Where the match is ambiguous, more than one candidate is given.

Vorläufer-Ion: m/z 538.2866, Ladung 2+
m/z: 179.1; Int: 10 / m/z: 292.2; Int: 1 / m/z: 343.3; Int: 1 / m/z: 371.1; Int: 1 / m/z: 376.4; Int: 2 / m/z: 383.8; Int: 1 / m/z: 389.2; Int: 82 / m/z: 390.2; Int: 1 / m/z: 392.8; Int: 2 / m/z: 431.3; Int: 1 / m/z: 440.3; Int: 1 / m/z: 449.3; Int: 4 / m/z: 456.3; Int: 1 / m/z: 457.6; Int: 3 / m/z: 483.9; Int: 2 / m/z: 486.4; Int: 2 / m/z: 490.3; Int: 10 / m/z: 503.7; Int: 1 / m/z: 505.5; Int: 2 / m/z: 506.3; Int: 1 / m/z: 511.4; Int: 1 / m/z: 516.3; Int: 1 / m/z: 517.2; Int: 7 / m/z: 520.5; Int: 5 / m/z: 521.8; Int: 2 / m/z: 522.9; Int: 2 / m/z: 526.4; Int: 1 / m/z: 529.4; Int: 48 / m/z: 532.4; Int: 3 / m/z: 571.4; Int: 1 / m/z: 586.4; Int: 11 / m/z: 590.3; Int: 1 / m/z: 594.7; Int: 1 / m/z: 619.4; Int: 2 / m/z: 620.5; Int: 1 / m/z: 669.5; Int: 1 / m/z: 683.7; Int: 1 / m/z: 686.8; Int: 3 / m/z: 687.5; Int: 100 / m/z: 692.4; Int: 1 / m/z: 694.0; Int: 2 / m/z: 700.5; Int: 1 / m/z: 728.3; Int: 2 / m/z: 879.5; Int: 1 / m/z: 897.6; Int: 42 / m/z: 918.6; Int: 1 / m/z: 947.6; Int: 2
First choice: (tmt)-NLETPLC(cam) [near certain, 99%]
Chemical formula: C43[13C]4H79N10[15N]O15S | Theoretical neutral mass: 1074.5582 Da | Intensity explained: 81% | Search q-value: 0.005 | From protein: Adenylate kinase 2, mitochondrial (AK2, P54819) | Species: Homo sapiens | Neutral mass: 1074.559 Da
Annotated peaks:
| m/z | ion |
|---|---|
| 179.1 | y(1) |
| 389.2 | y(3) |
| 390.2 | y(3)+i |
| 490.3 | y(4) |
| 529.4 | precursor-H2O²⁺ |
| 586.4 | b(3) |
| 619.4 | y(5) |
| 687.5 | b(4) |
| 897.6 | b(6) |

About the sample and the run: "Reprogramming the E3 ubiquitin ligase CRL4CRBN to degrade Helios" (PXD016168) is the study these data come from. The sample was prepared from Homo sapiens. Sample conditions: run type: fraction series; strain: Jurkat; material: cells; health: T-cell acute lymphoblastic leukemia cell line; time: 4 hours; tmt channels: vehicle (DMSO) x3, ALV1 1 µM, ALV2 1 µM; fraction: 17. Enzymatic digestion was performed using trypsin. Fragment spectra were generated by CID and measured on Orbitrap Fusion Lumos. Low-resolution MS/MS; allow 0.5 m/z on fragment masses.